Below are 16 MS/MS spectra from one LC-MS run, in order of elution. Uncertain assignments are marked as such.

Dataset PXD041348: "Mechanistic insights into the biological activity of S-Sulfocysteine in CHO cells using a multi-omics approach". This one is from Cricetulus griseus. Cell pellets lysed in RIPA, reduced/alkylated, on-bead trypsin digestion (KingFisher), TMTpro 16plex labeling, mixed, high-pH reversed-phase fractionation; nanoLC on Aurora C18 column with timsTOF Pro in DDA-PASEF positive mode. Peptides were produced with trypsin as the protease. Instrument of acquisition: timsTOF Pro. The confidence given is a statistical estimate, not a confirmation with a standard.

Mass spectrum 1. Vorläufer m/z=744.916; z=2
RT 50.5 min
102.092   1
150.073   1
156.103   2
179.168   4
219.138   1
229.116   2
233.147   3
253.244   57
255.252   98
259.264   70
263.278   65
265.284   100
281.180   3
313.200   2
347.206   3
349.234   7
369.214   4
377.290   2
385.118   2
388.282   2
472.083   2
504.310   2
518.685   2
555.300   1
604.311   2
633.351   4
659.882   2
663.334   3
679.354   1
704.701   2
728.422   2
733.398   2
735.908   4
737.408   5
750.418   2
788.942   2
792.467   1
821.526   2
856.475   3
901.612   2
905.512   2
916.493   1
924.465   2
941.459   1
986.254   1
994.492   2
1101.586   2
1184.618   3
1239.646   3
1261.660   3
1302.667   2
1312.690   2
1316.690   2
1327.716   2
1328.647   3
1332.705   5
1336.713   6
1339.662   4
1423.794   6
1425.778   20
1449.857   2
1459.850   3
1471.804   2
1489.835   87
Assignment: (+304.21)-AQEQYNK(+304.21)
Confidence in the match: 0.35
Alternatives: other (0.65)
Observed mass: 1487.817 Da
Annotated peaks: {"728.422": "y3+", "856.475": "y4+", "504.310": "b2+", "633.351": "b3+", "924.465": "b5+", "735.908": "parent-H2O++"}

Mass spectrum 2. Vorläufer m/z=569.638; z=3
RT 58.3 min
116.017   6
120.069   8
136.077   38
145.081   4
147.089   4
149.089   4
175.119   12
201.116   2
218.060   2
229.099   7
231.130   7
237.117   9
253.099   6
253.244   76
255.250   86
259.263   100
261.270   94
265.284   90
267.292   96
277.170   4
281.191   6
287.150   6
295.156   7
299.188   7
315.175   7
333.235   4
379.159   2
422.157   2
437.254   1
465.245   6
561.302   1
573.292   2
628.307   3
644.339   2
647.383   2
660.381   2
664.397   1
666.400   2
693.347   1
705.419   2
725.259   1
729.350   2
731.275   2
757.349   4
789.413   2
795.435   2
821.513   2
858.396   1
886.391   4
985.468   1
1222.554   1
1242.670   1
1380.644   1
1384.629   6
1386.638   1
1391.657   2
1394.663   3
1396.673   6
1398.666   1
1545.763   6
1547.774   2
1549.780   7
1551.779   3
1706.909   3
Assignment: (+304.21)-C(+57.02)YEEVK(+304.21)DR
Confidence in the match: 0.75
Alternatives: other (0.25)
Observed mass: 1705.892 Da
Annotated peaks: {"175.119": "y1+", "821.513": "y4+", "1242.670": "y7+", "465.245": "b1+", "628.307": "b2+", "757.349": "b3+", "886.391": "b4+", "985.468": "b5+", "705.419": "y3-NH3+", "437.254": "a1+", "729.350": "a3+", "858.396": "a4+", "1706.909": "parent+", "136.077": "imm(Y)"}

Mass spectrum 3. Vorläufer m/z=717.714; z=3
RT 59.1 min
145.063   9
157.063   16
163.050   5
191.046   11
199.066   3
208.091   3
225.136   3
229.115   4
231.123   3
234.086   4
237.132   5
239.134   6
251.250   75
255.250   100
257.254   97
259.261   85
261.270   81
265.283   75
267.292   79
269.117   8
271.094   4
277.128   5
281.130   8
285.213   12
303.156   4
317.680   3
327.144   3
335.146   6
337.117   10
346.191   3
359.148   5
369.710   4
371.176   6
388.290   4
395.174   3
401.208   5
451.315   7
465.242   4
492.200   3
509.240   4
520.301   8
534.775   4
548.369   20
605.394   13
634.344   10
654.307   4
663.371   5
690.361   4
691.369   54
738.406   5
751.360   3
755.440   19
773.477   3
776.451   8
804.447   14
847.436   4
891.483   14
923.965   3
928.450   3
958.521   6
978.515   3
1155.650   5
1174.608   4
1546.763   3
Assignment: (+304.21)-SQGGGLSSSGAGE(-18.01)GQGPK(+304.21)
Confidence in the match: 0.65
Alternatives: (+304.21)-SQGGGLSSS(-18.01)GAGEGQGPK(+304.21) (0.15); other (0.20)
Too few site-determining ions to place the modification firmly.
Observed mass: 2150.120 Da
Annotated peaks (best match): {"451.315": "y1+", "548.369": "y2+", "605.394": "y3+", "958.521": "y7+", "520.301": "b2+", "634.344": "b4+", "691.369": "b5+", "804.447": "b6+", "891.483": "b7+", "978.515": "b8+", "1546.763": "b15+", "663.371": "a5+", "776.451": "a6+"}

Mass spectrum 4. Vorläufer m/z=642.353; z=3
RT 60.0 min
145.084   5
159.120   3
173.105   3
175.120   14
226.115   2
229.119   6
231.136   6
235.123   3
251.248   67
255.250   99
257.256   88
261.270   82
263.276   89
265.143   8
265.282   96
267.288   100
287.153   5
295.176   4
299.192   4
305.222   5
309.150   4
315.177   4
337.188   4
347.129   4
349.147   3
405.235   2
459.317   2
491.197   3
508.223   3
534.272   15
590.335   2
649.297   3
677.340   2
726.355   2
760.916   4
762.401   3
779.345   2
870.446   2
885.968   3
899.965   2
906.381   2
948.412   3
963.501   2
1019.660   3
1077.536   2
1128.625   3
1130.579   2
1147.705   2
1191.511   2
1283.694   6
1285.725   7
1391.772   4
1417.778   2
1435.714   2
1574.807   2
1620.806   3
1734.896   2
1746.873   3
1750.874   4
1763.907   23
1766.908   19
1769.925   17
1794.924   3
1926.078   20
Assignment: (+304.21)-PANK(+304.21)QEDEVMR
Confidence in the match: 0.85
Alternatives: other (0.15)
Matched intensity: 6%
Observed mass: 1924.037 Da
Annotated peaks: {"175.120": "y1+", "405.235": "y3+", "534.272": "y4+", "649.297": "y5+", "906.381": "y7+", "762.401": "y10++", "1019.660": "b4+", "1147.705": "b5+", "1391.772": "b7+", "760.916": "b8++", "1435.714": "y9-NH3+"}

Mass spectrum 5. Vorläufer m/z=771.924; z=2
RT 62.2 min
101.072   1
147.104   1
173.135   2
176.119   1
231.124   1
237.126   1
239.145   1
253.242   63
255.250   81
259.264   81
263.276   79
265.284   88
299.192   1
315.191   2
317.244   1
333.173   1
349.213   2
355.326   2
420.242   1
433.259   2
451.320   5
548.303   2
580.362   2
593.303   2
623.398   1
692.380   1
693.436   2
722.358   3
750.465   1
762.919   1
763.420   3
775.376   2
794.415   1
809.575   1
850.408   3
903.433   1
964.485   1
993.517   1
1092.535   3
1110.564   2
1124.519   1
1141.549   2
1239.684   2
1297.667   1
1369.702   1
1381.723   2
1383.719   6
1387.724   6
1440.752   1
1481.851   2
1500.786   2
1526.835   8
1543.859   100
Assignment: (+304.21)-QC(+57.02)EQLEK(+304.21)
Confidence in the match: 0.75
Alternatives: other (0.25)
Observed mass: 1541.833 Da
Annotated peaks: {"451.320": "y1+", "580.362": "y2+", "693.436": "y3+", "1110.564": "y6+", "593.303": "b2+", "722.358": "b3+", "850.408": "b4+", "1092.535": "b6+", "762.919": "parent-H2O++", "763.420": "parent-NH3++", "101.072": "imm(Q)"}

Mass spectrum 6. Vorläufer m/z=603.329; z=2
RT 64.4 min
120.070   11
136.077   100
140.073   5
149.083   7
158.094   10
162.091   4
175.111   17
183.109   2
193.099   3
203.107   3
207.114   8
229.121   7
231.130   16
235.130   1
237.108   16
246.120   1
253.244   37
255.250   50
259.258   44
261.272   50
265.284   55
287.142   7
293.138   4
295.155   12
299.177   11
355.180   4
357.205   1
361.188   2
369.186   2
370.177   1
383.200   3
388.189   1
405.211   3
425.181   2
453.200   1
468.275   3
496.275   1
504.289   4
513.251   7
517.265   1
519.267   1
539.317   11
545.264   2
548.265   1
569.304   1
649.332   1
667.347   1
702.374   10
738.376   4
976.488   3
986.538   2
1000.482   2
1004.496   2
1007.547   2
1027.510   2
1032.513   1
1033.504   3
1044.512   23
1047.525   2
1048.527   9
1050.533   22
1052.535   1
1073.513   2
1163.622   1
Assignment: (+304.21)-YAYVTER
Confidence in the match: 0.35
Alternatives: other (0.65)
Observed mass: 1204.643 Da
Annotated peaks: {"405.211": "y3+", "667.347": "y5+", "738.376": "y6+", "468.275": "b1+", "539.317": "b2+", "702.374": "b3+", "158.094": "y1-NH3+", "388.189": "y3-NH3+", "649.332": "y5-H2O+", "136.077": "imm(Y)"}

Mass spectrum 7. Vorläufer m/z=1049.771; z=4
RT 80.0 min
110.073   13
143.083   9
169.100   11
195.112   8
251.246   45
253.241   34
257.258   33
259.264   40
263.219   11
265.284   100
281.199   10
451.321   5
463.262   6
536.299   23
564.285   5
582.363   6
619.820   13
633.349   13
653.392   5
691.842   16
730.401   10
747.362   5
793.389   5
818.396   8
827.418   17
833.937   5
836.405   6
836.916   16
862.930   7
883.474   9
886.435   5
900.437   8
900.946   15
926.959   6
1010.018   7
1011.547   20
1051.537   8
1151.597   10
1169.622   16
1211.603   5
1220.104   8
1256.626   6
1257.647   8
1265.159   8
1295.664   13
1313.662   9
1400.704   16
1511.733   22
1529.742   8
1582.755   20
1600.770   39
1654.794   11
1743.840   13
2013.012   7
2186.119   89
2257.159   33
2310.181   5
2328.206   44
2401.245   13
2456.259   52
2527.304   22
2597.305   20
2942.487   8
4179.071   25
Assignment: no reliable match
Observed mass: 4195.055 Da

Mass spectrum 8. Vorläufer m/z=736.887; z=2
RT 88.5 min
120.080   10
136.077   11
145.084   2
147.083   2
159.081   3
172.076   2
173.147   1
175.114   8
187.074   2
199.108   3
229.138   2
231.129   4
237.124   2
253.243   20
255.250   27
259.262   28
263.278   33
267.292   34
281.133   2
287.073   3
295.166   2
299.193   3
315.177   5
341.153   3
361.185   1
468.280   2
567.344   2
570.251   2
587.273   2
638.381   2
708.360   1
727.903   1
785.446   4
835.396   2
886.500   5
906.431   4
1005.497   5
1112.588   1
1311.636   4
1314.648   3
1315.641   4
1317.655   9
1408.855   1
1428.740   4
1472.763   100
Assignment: (+304.21)-YVAFTPEGER
Confidence in the match: 0.90
Matched intensity: 42%
Observed mass: 1471.759 Da
Annotated peaks: {"361.185": "y3+", "587.273": "y5+", "835.396": "y7+", "906.431": "y8+", "1005.497": "y9+", "468.280": "b1+", "567.344": "b2+", "638.381": "b3+", "785.446": "b4+", "886.500": "b5+", "1112.588": "b7+", "570.251": "y5-NH3+", "1472.763": "parent+", "120.080": "imm(F)", "136.077": "imm(Y)"}

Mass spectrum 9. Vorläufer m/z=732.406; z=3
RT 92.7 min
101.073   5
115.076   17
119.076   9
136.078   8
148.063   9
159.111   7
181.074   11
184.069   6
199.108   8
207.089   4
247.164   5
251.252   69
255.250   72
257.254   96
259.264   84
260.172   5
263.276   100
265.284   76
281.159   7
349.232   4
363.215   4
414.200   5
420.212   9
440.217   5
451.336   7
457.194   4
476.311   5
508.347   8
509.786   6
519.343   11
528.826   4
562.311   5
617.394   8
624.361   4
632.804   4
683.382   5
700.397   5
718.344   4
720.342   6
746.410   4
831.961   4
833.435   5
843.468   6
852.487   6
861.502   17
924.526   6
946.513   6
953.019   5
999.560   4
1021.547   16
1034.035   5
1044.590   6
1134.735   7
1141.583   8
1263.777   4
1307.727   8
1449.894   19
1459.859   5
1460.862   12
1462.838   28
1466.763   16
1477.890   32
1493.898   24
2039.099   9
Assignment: (+304.21)-LTVENSPK(+304.21)PETGVSE
Confidence in the match: 0.50
Alternatives: other (0.50)
Observed mass: 2194.196 Da
Annotated peaks: {"148.063": "y1+", "519.343": "b2+", "861.502": "b5+", "1477.890": "b8+", "852.487": "b10++", "1459.859": "b8-H2O+", "1460.862": "b8-NH3+", "1449.894": "a8+"}

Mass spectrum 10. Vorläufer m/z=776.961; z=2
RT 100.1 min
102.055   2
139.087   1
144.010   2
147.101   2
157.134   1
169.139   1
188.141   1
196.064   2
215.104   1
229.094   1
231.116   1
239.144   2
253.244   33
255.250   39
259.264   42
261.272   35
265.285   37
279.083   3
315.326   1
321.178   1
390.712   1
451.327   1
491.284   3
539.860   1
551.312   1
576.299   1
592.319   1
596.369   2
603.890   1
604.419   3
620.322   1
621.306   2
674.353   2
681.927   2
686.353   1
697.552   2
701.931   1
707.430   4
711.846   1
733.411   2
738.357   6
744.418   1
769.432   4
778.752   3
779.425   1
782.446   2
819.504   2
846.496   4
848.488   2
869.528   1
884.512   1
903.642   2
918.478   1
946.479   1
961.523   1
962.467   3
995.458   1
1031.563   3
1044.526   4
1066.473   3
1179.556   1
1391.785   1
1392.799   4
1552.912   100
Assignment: (+304.21)-ADELINAAK(+304.21)
Confidence in the match: 0.55
Alternatives: other (0.45)
Observed mass: 1551.907 Da
Annotated peaks: {"451.327": "y1+", "707.430": "y4+", "491.284": "b2+", "620.322": "b3+", "733.411": "b4+", "846.496": "b5+", "1031.563": "b7+", "592.319": "a3+", "102.055": "imm(E)"}

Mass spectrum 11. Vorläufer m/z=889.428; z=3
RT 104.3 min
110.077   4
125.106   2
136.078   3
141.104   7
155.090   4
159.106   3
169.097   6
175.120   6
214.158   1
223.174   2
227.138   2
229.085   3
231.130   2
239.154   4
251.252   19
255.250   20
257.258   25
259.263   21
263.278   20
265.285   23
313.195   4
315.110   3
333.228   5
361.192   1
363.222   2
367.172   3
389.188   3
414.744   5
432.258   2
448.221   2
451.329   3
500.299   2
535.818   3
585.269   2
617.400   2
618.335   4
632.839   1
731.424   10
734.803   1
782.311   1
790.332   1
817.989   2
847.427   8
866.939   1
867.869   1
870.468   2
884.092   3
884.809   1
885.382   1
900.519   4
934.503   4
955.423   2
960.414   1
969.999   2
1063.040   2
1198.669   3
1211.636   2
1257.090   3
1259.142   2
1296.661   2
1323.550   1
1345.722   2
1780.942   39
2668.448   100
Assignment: (+304.21)-SPELPAVAEFSTNETM(+15.99)GHSADR
Confidence in the match: 0.80
Alternatives: other (0.20)
Observed mass: 2665.262 Da
Annotated peaks: {"175.120": "y1+", "448.221": "y4+", "585.269": "y5+", "734.803": "y13++", "618.335": "b3+", "731.424": "b4+", "1198.669": "b9+", "1345.722": "b10+", "955.423": "y9-CH4SO+", "790.332": "y14-H2O++"}

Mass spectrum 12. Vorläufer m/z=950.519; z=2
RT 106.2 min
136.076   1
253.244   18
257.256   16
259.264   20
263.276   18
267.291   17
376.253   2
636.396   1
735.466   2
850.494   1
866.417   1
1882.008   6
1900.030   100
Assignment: (+304.21)-APDYDALDVANK(+304.21)
Confidence in the match: 0.90
Matched intensity: 54%
Observed mass: 1899.023 Da
Annotated peaks: {"636.396": "y3+", "735.466": "y4+", "850.494": "y5+", "376.253": "b1+", "866.417": "b5+", "1900.030": "parent+", "136.076": "imm(Y)"}

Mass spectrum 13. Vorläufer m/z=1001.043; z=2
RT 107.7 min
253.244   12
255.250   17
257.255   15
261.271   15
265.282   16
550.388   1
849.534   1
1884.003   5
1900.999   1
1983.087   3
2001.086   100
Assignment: (+304.21)-MDSTANEVEAVK(+304.21)V
Confidence in the match: 0.90
Matched intensity: 58%
Observed mass: 2000.071 Da
Annotated peaks: {"550.388": "y2+", "849.534": "y5+", "1884.003": "b12+", "2001.086": "parent+"}

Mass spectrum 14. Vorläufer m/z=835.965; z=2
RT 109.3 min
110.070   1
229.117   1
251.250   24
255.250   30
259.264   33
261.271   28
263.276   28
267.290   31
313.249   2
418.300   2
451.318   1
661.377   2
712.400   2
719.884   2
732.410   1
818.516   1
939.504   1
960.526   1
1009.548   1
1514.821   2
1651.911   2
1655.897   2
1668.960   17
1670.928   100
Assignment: (+304.21)-IQDAIDMEK(+304.21)
Confidence in the match: 0.85
Alternatives: other (0.15)
Matched intensity: 3%
Observed mass: 1669.915 Da
Annotated peaks: {"451.318": "y1+", "939.504": "y5+", "418.300": "b1+", "661.377": "b3+", "732.410": "b4+", "960.526": "b6+"}

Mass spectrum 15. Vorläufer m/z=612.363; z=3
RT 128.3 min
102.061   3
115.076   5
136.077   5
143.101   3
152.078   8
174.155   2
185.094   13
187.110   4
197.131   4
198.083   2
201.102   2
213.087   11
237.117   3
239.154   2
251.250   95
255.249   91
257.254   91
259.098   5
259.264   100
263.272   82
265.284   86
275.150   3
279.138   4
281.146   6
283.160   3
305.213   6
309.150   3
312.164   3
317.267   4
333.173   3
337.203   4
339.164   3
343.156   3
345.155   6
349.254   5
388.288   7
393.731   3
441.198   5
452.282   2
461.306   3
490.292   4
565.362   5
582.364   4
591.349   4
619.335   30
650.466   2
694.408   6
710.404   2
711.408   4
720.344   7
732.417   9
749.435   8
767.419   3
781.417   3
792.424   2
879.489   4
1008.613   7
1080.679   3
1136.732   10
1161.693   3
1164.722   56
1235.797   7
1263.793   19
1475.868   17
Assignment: (+304.21)-AGGEIK(+304.21)VPDVEL
Confidence in the match: 0.65
Alternatives: other (0.35)
Observed mass: 1834.067 Da
Annotated peaks: {"490.292": "b3+", "619.335": "b4+", "732.417": "b5+", "1164.722": "b6+", "1263.793": "b7+", "1475.868": "b9+", "1136.732": "a6+", "1235.797": "a7+", "305.213": "whole tag"}

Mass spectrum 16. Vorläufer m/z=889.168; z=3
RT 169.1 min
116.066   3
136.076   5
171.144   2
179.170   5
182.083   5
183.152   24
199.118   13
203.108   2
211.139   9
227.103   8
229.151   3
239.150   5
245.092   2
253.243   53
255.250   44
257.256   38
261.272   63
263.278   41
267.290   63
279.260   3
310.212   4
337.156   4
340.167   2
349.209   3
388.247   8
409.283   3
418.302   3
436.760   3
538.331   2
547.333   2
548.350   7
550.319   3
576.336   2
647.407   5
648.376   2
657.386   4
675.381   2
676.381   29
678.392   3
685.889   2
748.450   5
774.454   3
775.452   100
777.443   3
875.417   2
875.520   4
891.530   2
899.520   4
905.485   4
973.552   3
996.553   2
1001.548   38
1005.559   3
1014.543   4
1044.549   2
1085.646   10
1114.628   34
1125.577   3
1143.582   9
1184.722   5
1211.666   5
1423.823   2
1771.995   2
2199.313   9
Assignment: (+304.21)-IEEVPELPLVVEDK(+304.21)VEGY
Confidence in the match: 0.99
Matched intensity: 36%
Observed mass: 2664.482 Da
Annotated peaks: {"182.083": "y1+", "899.520": "y5+", "1014.543": "y6+", "1143.582": "y7+", "418.302": "b1+", "547.333": "b2+", "676.381": "b3+", "775.452": "b4+", "1001.548": "b6+", "1114.628": "b7+", "1211.666": "b8+", "1423.823": "b10+", "2199.313": "b14+", "1125.577": "y7-H2O+", "648.376": "a3+", "973.552": "a6+", "310.212": "int. PLV", "409.283": "int. PLVV", "647.407": "int. DK(+304.21)V", "136.076": "imm(Y)"}